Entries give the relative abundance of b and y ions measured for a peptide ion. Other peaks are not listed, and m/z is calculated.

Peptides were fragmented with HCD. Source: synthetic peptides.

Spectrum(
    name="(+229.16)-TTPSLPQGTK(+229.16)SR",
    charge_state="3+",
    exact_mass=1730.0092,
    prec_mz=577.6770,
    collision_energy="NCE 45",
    Mz=[175.119, 262.151, 331.218, 389.243, 432.266, 501.798, 529.318, 558.340, 601.856, 616.350, 650.383, 700.907, 720.457, 729.434, 777.478, 826.487, 905.537, 1002.589, 1115.673, 1202.705, 1299.758, 1400.806],
    i=[100, 9, 46, 3, 62, 31, 4, 13, 4, 70, 13, 2, 4, 21, 12, 2, 8, 59, 4, 7, 12, 3],
    ann=["y1", "y2", "b1", "y5++", "b2", "y7++", "b3", "y8++", "y9++", "b4", "y10++", "y11++", "y4", "b5", "y5", "b6", "y6", "y7", "y8", "y9", "y10", "y11"]
)

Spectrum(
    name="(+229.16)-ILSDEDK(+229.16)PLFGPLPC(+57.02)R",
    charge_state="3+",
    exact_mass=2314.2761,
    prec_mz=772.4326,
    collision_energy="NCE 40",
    Mz=[175.119, 335.150, 343.254, 432.202, 456.338, 543.370, 545.286, 630.366, 642.339, 658.397, 678.892, 699.361, 707.416, 735.434, 764.929, 787.440, 808.969, 829.450, 837.479, 846.429, 886.006, 886.964, 902.467, 930.480, 942.548, 959.513, 987.022, 1056.566, 1071.089, 1259.725, 1413.824, 1528.851],
    i=[50, 4, 100, 43, 41, 14, 4, 54, 21, 52, 11, 43, 60, 22, 4, 14, 14, 12, 27, 26, 2, 2, 64, 5, 3, 11, 7, 55, 4, 14, 3, 1],
    ann=["y1", "y2", "b1", "y3", "b2", "b3", "y4", "b7++", "y5", "b4", "b8++", "y6", "y10++", "b9++", "y11++", "b5", "b10++", "y12++", "b11++", "y7", "b12++", "y13++", "b6", "y14++", "b13++", "y8", "y15++", "y9", "b15++", "b7", "y10", "y11"]
)

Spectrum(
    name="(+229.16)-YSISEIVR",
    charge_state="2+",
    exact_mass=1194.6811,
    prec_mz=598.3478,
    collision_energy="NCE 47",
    Mz=[175.119, 274.187, 302.177, 387.271, 393.234, 480.266, 516.314, 593.350, 603.346, 680.382, 716.430, 803.462, 809.424, 922.508],
    i=[100, 12, 1, 19, 25, 34, 3, 17, 4, 23, 2, 5, 23, 2],
    ann=["y1", "y2", "y5++", "y3", "b1", "b2", "y4", "b3", "y5", "b4", "y6", "y7", "b5", "b6"]
)

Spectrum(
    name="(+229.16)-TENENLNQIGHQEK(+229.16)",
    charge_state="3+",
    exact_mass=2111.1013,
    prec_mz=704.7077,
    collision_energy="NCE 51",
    Mz=[331.218, 376.276, 460.260, 505.318, 574.303, 633.377, 703.346, 770.436, 817.389, 827.457, 930.473, 1044.516],
    i=[49, 53, 80, 37, 89, 32, 100, 4, 95, 10, 8, 10],
    ann=["b1", "y1", "b2", "y2", "b3", "y3", "b4", "y4", "b5", "y5", "b6", "b7"]
)

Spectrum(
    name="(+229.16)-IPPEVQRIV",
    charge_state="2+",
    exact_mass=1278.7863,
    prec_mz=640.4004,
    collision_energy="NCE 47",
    Mz=[118.086, 231.170, 343.254, 387.271, 420.751, 440.307, 469.277, 515.330, 525.319, 614.398, 666.402, 743.441, 765.471, 840.494, 893.529, 937.547],
    i=[2, 56, 100, 11, 4, 6, 1, 14, 2, 29, 27, 13, 4, 24, 2, 45],
    ann=["y1", "y2", "b1", "y3", "y7++", "b2", "y8++", "y4", "b7++", "y5", "b4", "y6", "b5", "y7", "b6", "y8"]
)

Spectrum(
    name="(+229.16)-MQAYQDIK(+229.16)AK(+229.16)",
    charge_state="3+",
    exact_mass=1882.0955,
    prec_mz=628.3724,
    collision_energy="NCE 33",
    Mz=[361.211, 376.276, 402.789, 447.313, 459.331, 489.269, 516.845, 560.306, 580.874, 662.405, 697.924, 718.902, 723.370, 754.421, 761.953, 804.571, 851.428, 966.455, 1032.682, 1079.539],
    i=[12, 8, 7, 11, 100, 7, 5, 9, 5, 7, 10, 9, 5, 4, 14, 4, 2, 26, 2, 1],
    ann=["b1", "y1", "y3++", "y2", "y4++", "b2", "y5++", "b3", "y6++", "y7++", "y8++", "b8++", "b4", "b9++", "y9++", "y3", "b5", "b6", "y5", "b7"]
)

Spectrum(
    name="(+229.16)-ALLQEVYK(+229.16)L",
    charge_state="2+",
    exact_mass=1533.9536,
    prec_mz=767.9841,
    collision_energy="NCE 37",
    Mz=[301.207, 414.291, 489.360, 527.375, 652.423, 655.434, 702.437, 751.492, 784.477, 880.534, 883.545, 1008.593, 1046.608, 1121.677, 1234.761],
    i=[95, 100, 36, 58, 47, 37, 32, 29, 56, 22, 33, 29, 15, 19, 12],
    ann=["b1", "b2", "y2", "b3", "y3", "b4", "b8++", "y4", "b5", "y5", "b6", "y6", "b7", "y7", "y8"]
)

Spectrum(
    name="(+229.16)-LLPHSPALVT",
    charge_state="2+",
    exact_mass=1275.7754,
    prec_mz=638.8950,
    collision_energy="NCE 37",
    Mz=[110.071, 219.134, 343.254, 389.245, 437.771, 456.338, 473.290, 500.308, 529.832, 553.391, 579.366, 690.450, 777.482, 945.572],
    i=[5, 2, 14, 65, 30, 45, 100, 3, 19, 9, 4, 23, 23, 1],
    ann=["imm. H", "y2", "b1", "b5++", "b6++", "b2", "b7++", "y5", "b8++", "b3", "b9++", "b4", "b5", "b7"]
)

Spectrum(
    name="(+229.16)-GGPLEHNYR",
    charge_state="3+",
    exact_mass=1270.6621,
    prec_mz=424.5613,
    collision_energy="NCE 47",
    Mz=[175.119, 287.192, 295.146, 338.182, 344.213, 441.266, 452.225, 554.350, 589.284, 683.393, 718.327],
    i=[27, 16, 2, 6, 100, 6, 8, 5, 7, 2, 2],
    ann=["y1", "b1", "y4++", "y2", "b2", "b3", "y3", "b4", "y4", "b5", "y5"]
)

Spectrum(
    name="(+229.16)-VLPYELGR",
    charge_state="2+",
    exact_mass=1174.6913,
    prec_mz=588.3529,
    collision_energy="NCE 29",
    Mz=[175.119, 232.140, 329.239, 345.224, 442.323, 474.267, 539.375, 637.330, 702.439, 734.383, 831.481, 847.467, 944.565, 1001.587],
    i=[35, 5, 86, 81, 100, 2, 2, 4, 24, 87, 97, 77, 21, 20],
    ann=["y1", "y2", "b1", "y3", "b2", "y4", "b3", "y5", "b4", "y6", "b5", "y7", "b6", "b7"]
)

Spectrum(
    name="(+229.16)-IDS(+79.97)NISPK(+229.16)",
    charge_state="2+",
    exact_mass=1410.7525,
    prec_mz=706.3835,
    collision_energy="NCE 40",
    Mz=[343.254, 376.276, 458.281, 473.328, 560.361, 673.445, 787.488],
    i=[27, 36, 48, 100, 39, 6, 5],
    ann=["b1", "y1", "b2", "y2", "y3", "y4", "y5"]
)

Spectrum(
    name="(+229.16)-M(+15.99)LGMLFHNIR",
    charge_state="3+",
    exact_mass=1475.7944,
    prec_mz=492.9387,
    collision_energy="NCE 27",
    Mz=[175.119, 270.156, 288.203, 343.690, 377.206, 400.232, 402.246, 490.290, 538.285, 539.305, 547.311, 595.307, 678.352, 686.373, 791.436, 799.457, 938.504],
    i=[11, 50, 6, 43, 8, 18, 43, 3, 10, 100, 29, 11, 70, 66, 37, 16, 14],
    ann=["y1", "y4++", "y2", "y5++", "b1", "y6++", "y3", "b2", "b7++", "y4", "b3", "b8++", "b4", "y5", "b5", "y6", "b6"]
)